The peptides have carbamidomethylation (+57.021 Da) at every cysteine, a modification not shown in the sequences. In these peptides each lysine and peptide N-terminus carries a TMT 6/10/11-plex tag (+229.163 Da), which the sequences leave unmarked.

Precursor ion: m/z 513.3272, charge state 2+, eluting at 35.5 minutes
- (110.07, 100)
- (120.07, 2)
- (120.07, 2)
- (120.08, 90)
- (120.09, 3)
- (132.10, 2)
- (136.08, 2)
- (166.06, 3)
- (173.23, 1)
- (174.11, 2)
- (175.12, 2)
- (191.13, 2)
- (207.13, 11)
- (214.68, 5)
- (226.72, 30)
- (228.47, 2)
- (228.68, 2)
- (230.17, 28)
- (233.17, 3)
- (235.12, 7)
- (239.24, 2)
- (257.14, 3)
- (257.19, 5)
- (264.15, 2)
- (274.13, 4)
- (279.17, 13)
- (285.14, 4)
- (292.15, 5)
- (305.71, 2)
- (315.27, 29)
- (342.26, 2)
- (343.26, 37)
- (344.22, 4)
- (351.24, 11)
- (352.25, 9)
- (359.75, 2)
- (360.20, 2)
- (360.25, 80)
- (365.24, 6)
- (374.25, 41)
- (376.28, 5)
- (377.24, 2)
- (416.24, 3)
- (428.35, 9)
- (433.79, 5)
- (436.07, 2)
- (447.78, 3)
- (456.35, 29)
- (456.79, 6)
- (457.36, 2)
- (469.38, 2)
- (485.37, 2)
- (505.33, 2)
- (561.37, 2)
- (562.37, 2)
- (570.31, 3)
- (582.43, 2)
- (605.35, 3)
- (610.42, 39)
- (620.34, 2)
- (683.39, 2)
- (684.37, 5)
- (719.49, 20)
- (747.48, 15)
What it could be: {"LIGPHFL": "99%"}
Mods: only the fixed ones | Formula: C48[13C]4H81N10[15N]O10 | Calculated monoisotopic mass: 1024.6272 Da | Error: +12.3 ppm | Cleavages seen: 5 of 6 | Measured neutral mass: 1024.640 Da | Residues the ladder does not order: G3-P4
Peaks accounted for: 132.10: y_1, 279.17: y_2, 416.24: y_3, 570.31: y_5, 683.39: y_6, 343.26: b_1, 456.35: b_2, 610.42: b_4, 747.48: b_5, 374.25: b_5 2+, 447.78: b_6 2+, 365.24: b_5-H2O 2+, 315.27: a_1, 428.35: a_2, 485.37: a_3, 582.43: a_4, 719.49: a_5, 207.13: int. PH-CO, 235.12: int. PH, 257.14: int. HF-CO, 285.14: int. HF, 292.15: int. GPH, 110.07: imm. H, 120.08: imm. F, 230.17: tag ion

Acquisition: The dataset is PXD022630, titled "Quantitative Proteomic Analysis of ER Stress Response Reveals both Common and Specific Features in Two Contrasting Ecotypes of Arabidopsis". Taxon: Arabidopsis thaliana. The study compares the proteome response to endoplasmic reticulum stress, induced by tunicamycin, in seedlings of two Arabidopsis ecotypes (Col and Ler) differing in stress sensitivity, with a bzip28 bzip60 double mutant in the Col background as a further control. Untreated and treated seedlings were analysed in three biological replicates using TMT isobaric labelling, so each run holds a mix of conditions. Conditions of this sample: material: whole seedlings. The proteins underwent trypsin digestion. Recorded with HCD fragmentation (instrument: Q Exactive).